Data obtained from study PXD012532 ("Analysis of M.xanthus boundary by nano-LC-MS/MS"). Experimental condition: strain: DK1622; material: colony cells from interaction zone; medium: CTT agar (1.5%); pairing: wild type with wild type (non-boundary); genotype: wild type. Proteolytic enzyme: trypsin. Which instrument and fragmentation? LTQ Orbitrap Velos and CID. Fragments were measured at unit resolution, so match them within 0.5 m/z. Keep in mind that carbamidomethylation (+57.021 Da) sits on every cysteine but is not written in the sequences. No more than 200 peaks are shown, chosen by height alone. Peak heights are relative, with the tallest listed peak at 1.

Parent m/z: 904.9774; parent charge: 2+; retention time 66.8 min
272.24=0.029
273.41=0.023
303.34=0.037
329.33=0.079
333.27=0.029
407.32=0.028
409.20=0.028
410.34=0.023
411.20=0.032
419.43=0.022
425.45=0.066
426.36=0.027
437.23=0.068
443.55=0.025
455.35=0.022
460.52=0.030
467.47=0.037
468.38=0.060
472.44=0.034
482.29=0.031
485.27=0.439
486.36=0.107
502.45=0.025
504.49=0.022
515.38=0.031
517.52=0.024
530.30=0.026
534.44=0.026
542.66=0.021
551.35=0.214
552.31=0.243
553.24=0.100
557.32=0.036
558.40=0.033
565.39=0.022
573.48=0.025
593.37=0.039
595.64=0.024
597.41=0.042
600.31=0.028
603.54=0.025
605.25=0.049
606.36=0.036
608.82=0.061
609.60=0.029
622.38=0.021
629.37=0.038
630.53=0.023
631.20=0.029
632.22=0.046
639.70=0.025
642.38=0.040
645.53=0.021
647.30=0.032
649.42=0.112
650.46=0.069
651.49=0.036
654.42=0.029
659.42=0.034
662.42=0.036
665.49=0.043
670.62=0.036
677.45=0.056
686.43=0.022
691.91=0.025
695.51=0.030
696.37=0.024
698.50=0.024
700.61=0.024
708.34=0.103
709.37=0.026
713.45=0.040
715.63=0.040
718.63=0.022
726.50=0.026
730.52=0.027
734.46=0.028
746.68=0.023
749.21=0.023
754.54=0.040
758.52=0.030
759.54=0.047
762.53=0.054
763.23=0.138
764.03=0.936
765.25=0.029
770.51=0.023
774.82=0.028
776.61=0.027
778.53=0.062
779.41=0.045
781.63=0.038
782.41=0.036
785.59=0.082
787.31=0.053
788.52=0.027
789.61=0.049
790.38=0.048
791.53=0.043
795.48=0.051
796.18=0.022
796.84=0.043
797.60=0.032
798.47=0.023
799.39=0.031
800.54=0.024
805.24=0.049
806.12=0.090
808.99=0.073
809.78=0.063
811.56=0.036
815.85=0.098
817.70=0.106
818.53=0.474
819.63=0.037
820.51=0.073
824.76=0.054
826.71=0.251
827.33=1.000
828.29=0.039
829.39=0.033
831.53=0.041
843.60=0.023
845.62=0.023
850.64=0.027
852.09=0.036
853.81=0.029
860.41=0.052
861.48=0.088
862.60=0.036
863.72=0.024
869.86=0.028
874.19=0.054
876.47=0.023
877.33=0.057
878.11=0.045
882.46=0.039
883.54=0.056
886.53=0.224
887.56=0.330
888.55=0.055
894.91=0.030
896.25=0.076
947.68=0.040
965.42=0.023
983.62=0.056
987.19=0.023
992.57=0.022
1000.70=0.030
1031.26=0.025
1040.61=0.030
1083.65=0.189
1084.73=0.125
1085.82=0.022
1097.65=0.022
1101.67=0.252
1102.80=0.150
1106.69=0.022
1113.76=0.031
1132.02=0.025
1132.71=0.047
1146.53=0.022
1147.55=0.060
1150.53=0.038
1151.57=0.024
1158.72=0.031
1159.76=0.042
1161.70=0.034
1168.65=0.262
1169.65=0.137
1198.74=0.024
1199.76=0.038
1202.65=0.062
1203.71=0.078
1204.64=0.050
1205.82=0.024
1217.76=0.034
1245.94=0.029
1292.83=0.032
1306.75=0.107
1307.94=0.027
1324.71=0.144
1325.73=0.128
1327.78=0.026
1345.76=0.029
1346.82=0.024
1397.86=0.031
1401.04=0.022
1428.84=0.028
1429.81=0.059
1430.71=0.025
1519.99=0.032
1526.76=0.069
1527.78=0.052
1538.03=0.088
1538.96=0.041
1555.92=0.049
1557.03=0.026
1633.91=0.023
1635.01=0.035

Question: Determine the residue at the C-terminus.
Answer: Arginine, symbol R.

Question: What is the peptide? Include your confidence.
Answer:
* GVPPIEDTGVMLDGRPR | 0.90

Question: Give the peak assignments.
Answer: 272.24 y2, 333.27 b4-H2O, 485.27 y4, 486.36 y4 isotope, 551.35 y10²⁺, 565.39 a6, 593.37 b6, 600.31 y5, 708.34 b7, 709.37 b7 isotope, 713.45 y6, 827.33 y15²⁺, 965.42 b10, 1083.65 y10-H2O, 1084.73 y10-H2O isotope, 1101.67 y10, 1102.80 y10 isotope, 1306.75 b13-H2O, 1307.94 b13-H2O isotope, 1324.71 b13, 1325.73 b13 isotope, 1345.76 y12, 1346.82 y12 isotope

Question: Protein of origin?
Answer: Membrane protein (MXAN_4134, Q1D4W4), residues 249 to 265.

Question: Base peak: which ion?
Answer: You are looking at y15²⁺ at m/z 827.33, which corresponds to the last 15 residues (PPIEDTGVMLDGRPR), charge 2+.